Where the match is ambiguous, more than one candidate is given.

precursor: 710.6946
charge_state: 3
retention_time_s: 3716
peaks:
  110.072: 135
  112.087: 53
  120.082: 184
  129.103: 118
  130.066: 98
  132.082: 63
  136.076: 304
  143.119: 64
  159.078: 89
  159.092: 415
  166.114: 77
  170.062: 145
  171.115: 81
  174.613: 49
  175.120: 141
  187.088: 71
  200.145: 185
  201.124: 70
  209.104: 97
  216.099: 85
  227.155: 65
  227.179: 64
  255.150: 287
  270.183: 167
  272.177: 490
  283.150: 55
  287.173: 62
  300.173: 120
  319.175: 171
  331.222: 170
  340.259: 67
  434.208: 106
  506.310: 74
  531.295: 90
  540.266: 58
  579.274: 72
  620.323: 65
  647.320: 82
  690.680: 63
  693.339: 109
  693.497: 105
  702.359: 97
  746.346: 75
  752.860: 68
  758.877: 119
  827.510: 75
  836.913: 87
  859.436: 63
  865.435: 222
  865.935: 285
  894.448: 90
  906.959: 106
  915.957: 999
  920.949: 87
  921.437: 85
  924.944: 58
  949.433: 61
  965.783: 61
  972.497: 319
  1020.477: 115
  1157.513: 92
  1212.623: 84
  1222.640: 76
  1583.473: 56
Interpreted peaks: 175.120: y1+ +R | 331.222: y2+ +R | 166.114: y2++ | 620.323: y10++ | 758.877: y12++ +NY | 836.913: y14++ +GV | 865.435: y15++ +G | 915.957: y16++ +T | 972.497: y17++ +L | 300.173: b2+ +WL | 746.346: y6-NH3+ | 859.436: y7-NH3+ | 693.339: y11-NH3++ | 906.959: y16-H2O++ | 272.177: a2+ | 159.078: int(TG) | 201.124: int(LS) | 216.099: int(TGG) | 434.208: int(GVNY) | 112.087: imm(R-NH3) | 136.076: imm(Y) | 159.092: imm(W) | 865.935: y15++ 13C
What it could be: {"WLTGGVNYSYLLSTEDRR": 0.90}
Modified residues: none | Elemental formula: C95H144N26O30 | Calculated monoisotopic mass: 2129.0542 Da | Intensity explained: 54% | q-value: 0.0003 | Protein's organism: Saccharomyces cerevisiae | Neutral mass: 2129.062 Da

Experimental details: The sample is from Saccharomyces cerevisiae. The sample: material: mitochondria; genotype: wild type; method: Orbitrap Exploris 480, DDA positive mode. The proteins had been digested by trypsin. Method used for fragmentation: HCD.